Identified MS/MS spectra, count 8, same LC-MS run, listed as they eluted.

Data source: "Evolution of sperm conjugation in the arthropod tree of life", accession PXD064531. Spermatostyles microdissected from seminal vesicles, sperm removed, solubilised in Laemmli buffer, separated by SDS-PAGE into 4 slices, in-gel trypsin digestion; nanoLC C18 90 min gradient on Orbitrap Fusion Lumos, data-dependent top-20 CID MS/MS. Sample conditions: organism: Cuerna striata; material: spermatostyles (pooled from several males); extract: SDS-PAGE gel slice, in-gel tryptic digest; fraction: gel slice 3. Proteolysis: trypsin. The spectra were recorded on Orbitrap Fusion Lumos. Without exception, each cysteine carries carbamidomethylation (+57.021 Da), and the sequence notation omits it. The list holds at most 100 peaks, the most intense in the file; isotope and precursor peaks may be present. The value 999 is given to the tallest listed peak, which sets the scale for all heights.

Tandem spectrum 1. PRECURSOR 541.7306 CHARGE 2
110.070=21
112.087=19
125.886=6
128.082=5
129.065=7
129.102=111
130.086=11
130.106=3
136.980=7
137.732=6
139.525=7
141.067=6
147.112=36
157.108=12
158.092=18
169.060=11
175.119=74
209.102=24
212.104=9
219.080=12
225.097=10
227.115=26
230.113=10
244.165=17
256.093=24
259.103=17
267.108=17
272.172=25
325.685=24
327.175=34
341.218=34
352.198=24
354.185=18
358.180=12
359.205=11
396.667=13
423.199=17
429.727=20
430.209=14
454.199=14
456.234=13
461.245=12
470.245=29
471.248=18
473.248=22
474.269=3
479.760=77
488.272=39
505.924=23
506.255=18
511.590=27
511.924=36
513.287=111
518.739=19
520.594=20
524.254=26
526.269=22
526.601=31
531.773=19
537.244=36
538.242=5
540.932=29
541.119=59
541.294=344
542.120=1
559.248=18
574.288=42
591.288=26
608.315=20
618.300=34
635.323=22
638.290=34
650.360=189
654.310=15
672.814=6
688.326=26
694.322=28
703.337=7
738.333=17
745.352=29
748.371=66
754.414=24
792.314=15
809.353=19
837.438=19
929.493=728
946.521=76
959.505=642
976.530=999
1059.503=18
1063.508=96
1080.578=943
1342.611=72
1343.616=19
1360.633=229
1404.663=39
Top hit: EGSGNTNTM[+15.9949]R
Certainty: high
Modified residues: oxidation on M9
Molecular formula: C39H67N15O19S
Theoretical neutral mass: 1081.4458 Da
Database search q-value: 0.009
Stretches of unproven order: E1-S3, G4-N5, T8-M9
Matched peaks: y1 +R 175.119; y3 +TM[+15.9949] 423.199; y4 +N 537.244; y5 +T 638.290; y7 +GN 809.353; y1-H2O 157.108; y1-NH3 158.092; y5-CH4SO 574.288; y7-CH4SO 745.352; y7-NH3 792.314; y7-NH3^2 396.667; b2-H2O 169.060; b3-H2O 256.093; immonium R-NH3 112.087

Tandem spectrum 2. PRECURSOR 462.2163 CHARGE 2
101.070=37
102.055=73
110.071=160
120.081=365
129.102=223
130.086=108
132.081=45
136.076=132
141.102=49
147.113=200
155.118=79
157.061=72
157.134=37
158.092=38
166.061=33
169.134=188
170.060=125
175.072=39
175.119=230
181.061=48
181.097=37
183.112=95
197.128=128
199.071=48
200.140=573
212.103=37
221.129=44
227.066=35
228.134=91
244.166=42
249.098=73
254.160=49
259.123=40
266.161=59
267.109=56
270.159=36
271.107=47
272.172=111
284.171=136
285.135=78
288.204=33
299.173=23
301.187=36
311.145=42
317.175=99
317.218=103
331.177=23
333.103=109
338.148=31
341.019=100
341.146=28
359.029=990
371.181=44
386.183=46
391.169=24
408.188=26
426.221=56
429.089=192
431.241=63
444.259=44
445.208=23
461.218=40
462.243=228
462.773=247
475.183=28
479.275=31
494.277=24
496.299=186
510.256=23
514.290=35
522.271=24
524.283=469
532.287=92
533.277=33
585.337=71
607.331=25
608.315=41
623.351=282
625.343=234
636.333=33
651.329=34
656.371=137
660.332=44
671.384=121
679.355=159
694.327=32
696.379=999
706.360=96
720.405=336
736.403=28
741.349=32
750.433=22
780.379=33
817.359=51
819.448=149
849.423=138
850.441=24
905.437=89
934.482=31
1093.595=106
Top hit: EDFTFHK
Certainty: high
Modified residues: none
Molecular formula: C43H58N10O13
Theoretical neutral mass: 922.4185 Da
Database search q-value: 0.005
Stretches of unproven order: E1-D2
Matched peaks: y1 +K 147.113; y2 +H 284.171; y3 +F 431.241; y4 +T 532.287; y5 +F 679.355; y1-H2O 129.102; y1-NH3 130.086; y2-H2O 266.161; y5-H2O^2 331.177; b2-H2O 227.066; b4-H2O 475.183; a1 102.055; immonium H 110.071; immonium F 120.081

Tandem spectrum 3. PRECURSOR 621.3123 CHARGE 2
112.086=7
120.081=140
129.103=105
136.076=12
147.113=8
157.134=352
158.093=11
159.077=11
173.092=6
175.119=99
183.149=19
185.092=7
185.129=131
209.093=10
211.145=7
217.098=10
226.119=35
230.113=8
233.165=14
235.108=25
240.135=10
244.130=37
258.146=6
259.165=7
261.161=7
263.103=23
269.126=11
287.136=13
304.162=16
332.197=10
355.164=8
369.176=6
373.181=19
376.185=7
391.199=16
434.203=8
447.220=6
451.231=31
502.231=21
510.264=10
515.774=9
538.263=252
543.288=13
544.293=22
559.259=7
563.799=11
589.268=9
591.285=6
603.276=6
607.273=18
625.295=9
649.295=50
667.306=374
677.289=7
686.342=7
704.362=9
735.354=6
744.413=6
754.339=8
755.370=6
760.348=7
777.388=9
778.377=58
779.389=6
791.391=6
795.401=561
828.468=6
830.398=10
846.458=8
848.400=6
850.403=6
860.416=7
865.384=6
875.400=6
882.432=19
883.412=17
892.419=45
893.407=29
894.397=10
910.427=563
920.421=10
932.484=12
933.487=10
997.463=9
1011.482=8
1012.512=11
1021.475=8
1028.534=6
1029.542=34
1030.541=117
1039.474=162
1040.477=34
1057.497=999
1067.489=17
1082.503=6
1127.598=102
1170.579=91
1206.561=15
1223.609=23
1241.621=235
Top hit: AIFDKESFER
Certainty: very high
Modified residues: none
Molecular formula: C56H84N14O18
Theoretical neutral mass: 1240.6088 Da
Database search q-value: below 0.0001
Stretches of unproven order: none
Matched peaks: y1 +R 175.119; y2 +E 304.162; y3 +F 451.231; y4 +S 538.263; y5 +E 667.306; y6 +K 795.401; y7 +D 910.427; y8 +F 1057.497; y9 +I 1170.579; b2 +AI 185.129; b3 +F 332.197; b4 +D 447.220; b6 +KE 704.362; b7 +S 791.391; y1-NH3 158.093; y2-NH3 287.136; y3-NH3 434.203; y5-H2O 649.295; y6-H2O 777.388; y6-NH3 778.377; y7-H2O 892.419; y7-NH3 893.407; a2 157.134; parent 1241.621; internal SF-H2O 217.098; internal IF-CO 233.165; internal SF 235.108; internal KE-H2O 240.135; internal DK 244.130; internal KE 258.146; internal IF 261.161; internal FD 263.103; internal IFD 376.185; internal FDK 391.199; immonium R-NH3 112.086; immonium F 120.081

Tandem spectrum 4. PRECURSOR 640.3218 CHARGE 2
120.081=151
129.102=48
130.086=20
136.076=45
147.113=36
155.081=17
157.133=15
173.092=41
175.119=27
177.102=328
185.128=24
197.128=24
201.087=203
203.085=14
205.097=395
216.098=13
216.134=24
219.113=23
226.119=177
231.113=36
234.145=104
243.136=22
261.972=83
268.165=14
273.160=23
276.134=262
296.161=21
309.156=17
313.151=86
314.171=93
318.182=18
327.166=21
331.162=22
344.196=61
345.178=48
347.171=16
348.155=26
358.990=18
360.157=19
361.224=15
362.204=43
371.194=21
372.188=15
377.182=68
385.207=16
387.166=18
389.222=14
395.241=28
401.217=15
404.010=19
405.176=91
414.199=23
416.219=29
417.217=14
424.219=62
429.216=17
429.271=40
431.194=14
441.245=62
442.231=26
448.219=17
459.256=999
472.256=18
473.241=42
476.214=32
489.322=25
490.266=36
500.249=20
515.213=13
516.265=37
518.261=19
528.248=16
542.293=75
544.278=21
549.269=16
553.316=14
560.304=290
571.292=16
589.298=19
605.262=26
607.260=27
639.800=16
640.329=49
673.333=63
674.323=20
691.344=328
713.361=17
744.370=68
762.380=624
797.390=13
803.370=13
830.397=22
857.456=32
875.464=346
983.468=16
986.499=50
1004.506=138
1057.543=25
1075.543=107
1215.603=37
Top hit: GFAELAMTPQSK
Certainty: very high
Modified residues: none
Molecular formula: C56H90N14O18S
Theoretical neutral mass: 1278.6278 Da
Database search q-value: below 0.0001
Stretches of unproven order: G1-F2
Matched peaks: y1 +K 147.113; y2 +S 234.145; y3 +Q 362.204; y4 +P 459.256; y5 +T 560.304; y6 +M 691.344; y7 +A 762.380; y8 +L 875.464; y9 +E 1004.506; y10 +A 1075.543; b2 +GF 205.097; b3 +A 276.134; b4 +E 405.176; b5 +L 518.261; b6 +A 589.298; y1-H2O 129.102; y1-NH3 130.086; y2-H2O 216.134; y3-H2O 344.196; y3-NH3 345.178; y4-H2O 441.245; y4-NH3 442.231; y5-H2O 542.293; y6-H2O 673.333; y6-NH3 674.323; y7-H2O 744.370; y8-H2O 857.456; y9-H2O 986.499; y10-H2O 1057.543; b4-H2O 387.166; b5-H2O 500.249; b6-H2O 571.292; b8-H2O 803.370; a2 177.102; a4 377.182; a5 490.266; internal LA-CO 157.133; internal AE-CO 173.092; internal LA 185.128; internal AE 201.087; internal AM 203.085; internal QS 216.098; internal FA 219.113; internal PQ 226.119; internal EL 243.136; internal AEL-H2O 296.161; internal TPQ-H2O 309.156; internal PQS 313.151; internal AEL 314.171; internal TPQ 327.166; internal FAE 348.155; internal AELA 385.207; internal TPQS 414.199; internal LAMT 417.217; immonium F 120.081

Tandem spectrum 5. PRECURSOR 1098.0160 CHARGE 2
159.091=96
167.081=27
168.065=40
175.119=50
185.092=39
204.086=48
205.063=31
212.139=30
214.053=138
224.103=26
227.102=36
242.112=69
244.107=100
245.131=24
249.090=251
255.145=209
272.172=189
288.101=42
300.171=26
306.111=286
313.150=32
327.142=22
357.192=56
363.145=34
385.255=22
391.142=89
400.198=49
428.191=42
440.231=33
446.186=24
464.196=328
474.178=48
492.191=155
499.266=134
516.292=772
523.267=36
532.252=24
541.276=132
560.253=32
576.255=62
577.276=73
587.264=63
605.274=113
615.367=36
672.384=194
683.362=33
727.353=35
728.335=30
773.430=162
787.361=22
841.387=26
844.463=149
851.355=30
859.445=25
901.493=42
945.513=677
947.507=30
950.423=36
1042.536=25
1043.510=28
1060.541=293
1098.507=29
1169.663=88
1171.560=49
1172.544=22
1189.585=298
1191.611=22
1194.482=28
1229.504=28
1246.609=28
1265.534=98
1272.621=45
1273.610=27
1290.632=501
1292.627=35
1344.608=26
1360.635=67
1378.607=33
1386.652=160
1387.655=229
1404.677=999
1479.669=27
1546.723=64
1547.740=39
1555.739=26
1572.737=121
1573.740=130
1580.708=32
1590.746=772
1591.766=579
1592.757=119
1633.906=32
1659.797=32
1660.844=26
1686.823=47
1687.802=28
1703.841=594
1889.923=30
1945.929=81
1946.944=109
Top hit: TM[+15.9949]GWLWNTEDTATGVPFPR
Certainty: very high
Modified residues: oxidation on M2
Molecular formula: C99H143N25O30S
Theoretical neutral mass: 2194.0153 Da
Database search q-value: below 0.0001
Stretches of unproven order: T1-M2, P16-F17
Matched peaks: y1 +R 175.119; y2 +P 272.172; y4 +PF 516.292; y5 +V 615.367; y6 +G 672.384; y7 +T 773.430; y8 +A 844.463; y9 +T 945.513; y10 +D 1060.541; y11 +E 1189.585; y12 +T 1290.632; y13 +N 1404.677; y14 +W 1590.746; y15 +L 1703.841; y16 +W 1889.923; y17 +G 1946.944; b2 +TM[+15.9949] 249.090; b3 +G 306.111; b4 +W 492.191; b5 +L 605.274; y2-NH3 255.145; y4-NH3 499.266; y10-H2O 1042.536; y10-NH3 1043.510; y11-H2O 1171.560; y11-NH3 1172.544; y12-H2O 1272.621; y13-H2O 1386.652; y13-NH3 1387.655; y14-H2O 1572.737; y14-NH3 1573.740; y14-NH3^2 787.361; y15-NH3 1686.823; b2-CH4SO 185.092; b3-CH4SO 242.112; b3-H2O 288.101; b4-CH4SO 428.191; b4-H2O 474.178; b5-CH4SO 541.276; b5-H2O 587.264; b6-CH4SO 727.353; a4 464.196; a5 577.276; internal M[+15.9949]G 205.063; internal GW 244.107; internal PF 245.131; internal WL 300.171; internal GWL 357.192; internal M[+15.9949]GW 391.142; immonium W 159.091

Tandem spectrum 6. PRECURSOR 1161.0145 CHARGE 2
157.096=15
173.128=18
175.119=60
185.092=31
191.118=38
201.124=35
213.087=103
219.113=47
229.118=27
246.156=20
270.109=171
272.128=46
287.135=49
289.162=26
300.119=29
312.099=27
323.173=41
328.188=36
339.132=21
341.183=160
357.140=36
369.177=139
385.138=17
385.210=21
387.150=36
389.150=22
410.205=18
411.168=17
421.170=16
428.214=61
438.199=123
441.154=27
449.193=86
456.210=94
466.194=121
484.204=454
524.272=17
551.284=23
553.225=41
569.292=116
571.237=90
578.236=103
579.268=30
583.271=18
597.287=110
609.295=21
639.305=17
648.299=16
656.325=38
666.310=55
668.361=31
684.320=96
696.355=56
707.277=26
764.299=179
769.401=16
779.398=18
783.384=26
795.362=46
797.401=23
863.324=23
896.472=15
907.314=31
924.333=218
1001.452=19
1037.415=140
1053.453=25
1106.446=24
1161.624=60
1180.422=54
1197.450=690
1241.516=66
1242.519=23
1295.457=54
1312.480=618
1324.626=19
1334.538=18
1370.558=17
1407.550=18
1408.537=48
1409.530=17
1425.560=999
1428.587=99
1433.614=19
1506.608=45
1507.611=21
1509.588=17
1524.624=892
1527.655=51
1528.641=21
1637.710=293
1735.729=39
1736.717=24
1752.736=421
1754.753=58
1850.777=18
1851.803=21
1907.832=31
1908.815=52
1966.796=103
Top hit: ISPDGVDIVLDCLCGEECNR
Certainty: very high
Modified residues: only the fixed ones
Molecular formula: C93H153N27O36S3
Theoretical neutral mass: 2320.0134 Da
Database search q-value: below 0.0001
Stretches of unproven order: I1-S2, P3-D4, G5-V6
Matched peaks: y1 +R 175.119; y2 +N 289.162; y3 +C 449.193; y4 +E 578.236; y5 +E 707.277; y6 +G 764.299; y7 +C 924.333; y8 +L 1037.415; y9 +C 1197.450; y10 +D 1312.480; y11 +L 1425.560; y12 +V 1524.624; y13 +I 1637.710; y14 +D 1752.736; y16 +GV 1908.815; b2 +IS 201.124; b6 569.292; b7 +D 684.320; b8 +I 797.401; b9 +V 896.472; y9-NH3 1180.422; y10-NH3 1295.457; y11-H2O 1407.550; y11-NH3 1408.537; y12-H2O 1506.608; b6-H2O 551.284; b7-H2O 666.310; b8-H2O 779.398; a2 173.128; a7 656.325; internal GV 157.096; internal SP 185.092; internal PD 213.087; internal DI 229.118; internal PDG 270.109; internal SPD 300.119; internal VDI 328.188; internal SPDG 357.140; internal PDGV 369.177; internal GVDI 385.210; internal DGVD 387.150; internal LDC 389.150; internal PDGVD 484.204; internal PDGVDI 597.287; y11-NH3+i 1409.530; y12-H2O+i 1507.611

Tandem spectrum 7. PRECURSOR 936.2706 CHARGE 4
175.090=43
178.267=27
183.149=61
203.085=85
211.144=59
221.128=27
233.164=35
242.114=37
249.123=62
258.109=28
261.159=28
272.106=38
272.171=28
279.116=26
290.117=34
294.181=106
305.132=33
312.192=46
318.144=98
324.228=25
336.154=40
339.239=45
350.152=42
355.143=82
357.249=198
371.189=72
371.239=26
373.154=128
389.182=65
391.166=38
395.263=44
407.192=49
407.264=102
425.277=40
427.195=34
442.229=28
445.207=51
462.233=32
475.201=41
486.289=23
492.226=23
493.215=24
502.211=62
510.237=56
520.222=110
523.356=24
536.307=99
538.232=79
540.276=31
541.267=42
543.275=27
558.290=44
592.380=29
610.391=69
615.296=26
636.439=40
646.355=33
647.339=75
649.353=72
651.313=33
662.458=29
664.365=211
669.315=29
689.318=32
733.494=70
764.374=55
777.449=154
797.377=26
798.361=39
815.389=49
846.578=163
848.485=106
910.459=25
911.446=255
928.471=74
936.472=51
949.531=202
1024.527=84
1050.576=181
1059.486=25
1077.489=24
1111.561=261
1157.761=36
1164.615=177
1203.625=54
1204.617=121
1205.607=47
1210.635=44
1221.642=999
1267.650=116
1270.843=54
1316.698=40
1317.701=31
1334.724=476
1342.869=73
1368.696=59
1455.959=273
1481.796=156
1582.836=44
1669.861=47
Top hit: GKPITIPLKPLIAIPTTSGTGSETTGVSIFDYEPLK
Certainty: high
Modified residues: none
Molecular formula: C172H281N39O53
Theoretical neutral mass: 3741.0492 Da
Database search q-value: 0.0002
Stretches of unproven order: G1-I6, P7-A13, P15-T24, P34-K36
Matched peaks: y3 +PLK 357.249; y4 +E 486.289; y5 +Y 649.353; y6 +D 764.374; y7 +F 911.446; y8 +I 1024.527; y9 +S 1111.561; y10 +V 1210.635; y11 +G 1267.650; y12 +T 1368.696; b6 610.391; b13 1342.869; b14 +I 1455.959; y3-H2O 339.239; b6-H2O 592.380; internal PIT-H2O 294.181; internal PIT 312.192; internal IPL 324.228; internal PLIA 395.263; internal PITI 425.277; internal PLKPLI 662.458

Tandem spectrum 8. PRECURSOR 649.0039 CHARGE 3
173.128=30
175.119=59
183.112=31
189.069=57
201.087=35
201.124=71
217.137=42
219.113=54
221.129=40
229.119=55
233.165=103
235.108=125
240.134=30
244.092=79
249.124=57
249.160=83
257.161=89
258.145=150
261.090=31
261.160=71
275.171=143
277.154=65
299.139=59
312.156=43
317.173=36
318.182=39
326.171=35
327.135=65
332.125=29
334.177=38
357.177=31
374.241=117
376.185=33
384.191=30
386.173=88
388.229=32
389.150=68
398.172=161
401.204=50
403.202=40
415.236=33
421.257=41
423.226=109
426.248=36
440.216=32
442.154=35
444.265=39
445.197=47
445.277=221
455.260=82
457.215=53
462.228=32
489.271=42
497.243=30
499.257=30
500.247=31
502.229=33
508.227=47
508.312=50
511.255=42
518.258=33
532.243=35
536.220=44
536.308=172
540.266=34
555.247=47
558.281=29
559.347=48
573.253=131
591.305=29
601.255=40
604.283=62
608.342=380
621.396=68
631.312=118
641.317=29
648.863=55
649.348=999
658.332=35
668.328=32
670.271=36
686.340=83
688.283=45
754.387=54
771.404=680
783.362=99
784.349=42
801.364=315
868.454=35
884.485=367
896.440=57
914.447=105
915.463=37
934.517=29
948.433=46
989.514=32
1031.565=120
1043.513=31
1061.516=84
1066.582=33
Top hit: LSEDQIDLFLYYAVQK
Certainty: very high
Modified residues: none
Molecular formula: C91H137N19O28
Theoretical neutral mass: 1943.9880 Da
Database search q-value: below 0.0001
Stretches of unproven order: L1-S2, E3-D4, Q15-K16
Matched peaks: y2 +QK 275.171; y3 +V 374.241; y4 +A 445.277; y5 +Y 608.342; y6 +Y 771.404; y7 +L 884.485; y8 +F 1031.565; b2 +LS 201.124; b4 +ED 445.197; b5 +Q 573.253; b6 +I 686.340; b7 +D 801.364; b8 +L 914.447; b9 +F 1061.516; y2-H2O 257.161; y2-NH3 258.145; b2-H2O 183.112; b3-H2O 312.156; b5-H2O 555.247; b6-H2O 668.328; b8-H2O 896.440; b9-H2O 1043.513; a2 173.128; internal ID 229.119; internal LF-CO 233.165; internal YA 235.108; internal DQ 244.092; internal LY-CO 249.160; internal LF 261.160; internal LY 277.154; internal YY-CO 299.139; internal YY 327.135; internal YAV 334.177; internal DQI 357.177; internal DLF 376.185; internal YYA 398.172; internal LYY 440.216; internal IDLF 489.271; internal YYAV 497.243; internal LYYA 511.255